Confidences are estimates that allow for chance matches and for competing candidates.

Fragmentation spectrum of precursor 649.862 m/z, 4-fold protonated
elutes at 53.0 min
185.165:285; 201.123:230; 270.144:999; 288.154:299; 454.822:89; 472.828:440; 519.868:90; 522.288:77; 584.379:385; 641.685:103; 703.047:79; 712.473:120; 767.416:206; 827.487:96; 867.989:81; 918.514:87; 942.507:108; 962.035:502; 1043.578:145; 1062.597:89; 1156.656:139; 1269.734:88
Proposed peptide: SSLVSSLSTNTHLLLTDDKPINLK
Confidence: 90%
Modified residues: none
Monoisotopic mass: 2595.4119 Da
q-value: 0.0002
Protein: E3 ubiquitin-protein ligase listerin (RKR1, Q04781)
Assignments: 270.14 b3-18; 962.04 y17^2+; 584.38 y5; 288.15 b3; 201.12 int SL; 1043.58 y9; 1156.66 y10; 712.47 y6; 942.51 y8; 641.69 y17^3+; 827.49 y7; 1269.73 y11; 918.51 y16^2+; 867.99 y15^2+; 522.29 y9^2+

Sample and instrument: Sample origin: Saccharomyces cerevisiae. Sample conditions: strain: BY4741; material: cells; genotype: ARD1-protein A tagged; treatment: bait Ard1p (NatA); extract: IgG affinity purification of translating ribosomes (sel-TRAP). Digestion of the proteins employed trypsin. For these measurements the instrument was Q Exactive and fragmentation was done by HCD.